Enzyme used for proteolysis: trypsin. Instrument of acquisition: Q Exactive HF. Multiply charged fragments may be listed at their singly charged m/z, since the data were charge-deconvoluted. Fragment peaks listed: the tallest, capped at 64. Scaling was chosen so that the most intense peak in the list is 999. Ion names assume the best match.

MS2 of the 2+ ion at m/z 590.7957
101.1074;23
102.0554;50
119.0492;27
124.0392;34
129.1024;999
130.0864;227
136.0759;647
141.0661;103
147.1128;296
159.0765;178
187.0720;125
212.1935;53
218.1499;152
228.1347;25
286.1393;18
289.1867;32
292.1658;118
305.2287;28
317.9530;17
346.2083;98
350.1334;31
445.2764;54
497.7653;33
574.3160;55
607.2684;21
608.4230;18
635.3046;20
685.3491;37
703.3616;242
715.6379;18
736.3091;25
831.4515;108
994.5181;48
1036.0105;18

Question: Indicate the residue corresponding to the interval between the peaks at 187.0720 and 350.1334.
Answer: The gap amounts to 163.0614; the matching residue is tyrosine (Y) at residue mass 163.0633.

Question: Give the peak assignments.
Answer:
mz,ion
147.11,y1+
218.15,y2+
289.19,y3+
346.21,y4+
445.28,y5+
574.32,y6+
703.36,y7+
831.45,y8+
994.52,y9+
497.77,y9++
187.07,b2+
350.13,b3+
607.27,b5+
736.31,b6+
129.10,y1-H2O+
130.09,y1-NH3+
685.35,y7-H2O+
159.08,a2+
228.13,int(VGA)
286.14,int(EVG)
292.17,int(YK)
101.11,imm. K
102.06,imm. E
136.08,imm. Y

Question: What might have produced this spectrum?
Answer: GEYKEEVGAAK [near certain]

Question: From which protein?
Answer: Hypothetical membrane associated protein (H16_A0704, Q0KDR9), residues 106 to 116.